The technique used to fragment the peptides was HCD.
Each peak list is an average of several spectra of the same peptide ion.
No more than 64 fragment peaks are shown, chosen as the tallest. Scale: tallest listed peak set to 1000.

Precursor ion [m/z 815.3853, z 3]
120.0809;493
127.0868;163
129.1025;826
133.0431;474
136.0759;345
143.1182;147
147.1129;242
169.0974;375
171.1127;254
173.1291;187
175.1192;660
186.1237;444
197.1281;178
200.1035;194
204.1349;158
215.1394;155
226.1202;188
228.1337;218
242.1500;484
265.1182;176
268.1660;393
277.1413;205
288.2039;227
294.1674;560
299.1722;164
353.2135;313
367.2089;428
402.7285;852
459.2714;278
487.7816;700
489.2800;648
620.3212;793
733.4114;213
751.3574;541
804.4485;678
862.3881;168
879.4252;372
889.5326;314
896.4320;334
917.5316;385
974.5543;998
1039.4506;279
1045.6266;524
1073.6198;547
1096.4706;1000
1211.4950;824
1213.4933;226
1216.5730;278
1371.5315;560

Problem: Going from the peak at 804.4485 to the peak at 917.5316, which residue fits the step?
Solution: Observed difference: 113.0831. Matching residue: leucine or isoleucine (L/I). Residue mass: 113.0841.

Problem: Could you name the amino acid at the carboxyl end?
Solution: Arginine [R].

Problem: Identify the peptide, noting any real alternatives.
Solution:
  HRPQTLALGVC(+57.02)N(+0.98)GC(+57.02)QMMSNLR: very high, 99%

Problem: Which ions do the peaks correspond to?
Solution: 175.12 -> y1; 288.20 -> y2; 489.28 -> y4; 751.36 -> y6; 879.43 -> y7; 1039.45 -> y8; 1096.47 -> y9; 1211.50 -> y10; 1371.53 -> y11; 294.17 -> b2; 620.32 -> b5; 733.41 -> b6; 367.21 -> b6(2+); 804.45 -> b7; 402.73 -> b7(2+); 917.53 -> b8; 459.27 -> b8(2+); 974.55 -> b9; 487.78 -> b9(2+); 1073.62 -> b10; 862.39 -> y7-17; 277.14 -> b2-17; 889.53 -> a8; 1045.63 -> a10; 143.12 -> LG-28 internal; 171.11 -> LG internal; 197.13 -> TL-18 internal; 215.14 -> TL internal; 226.12 -> PQ internal; 228.13 -> NL internal; 242.15 -> ALG internal; 133.04 -> immonium C(cam)

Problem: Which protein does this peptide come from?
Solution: Phosphoribosylformylglycinamidine synthase (purL, P15254), residues 1125 to 1145.

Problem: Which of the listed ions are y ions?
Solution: y1, y2, y4, y6, y7, y8, y9, y10 and y11.

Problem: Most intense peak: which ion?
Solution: Ion: y9. m/z: 1096.4706. Corresponds to the last 9 residues (GCQMMSNLR), charge 1+.

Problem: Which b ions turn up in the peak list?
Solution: b2, b5, b6, b7, b8, b9 and b10.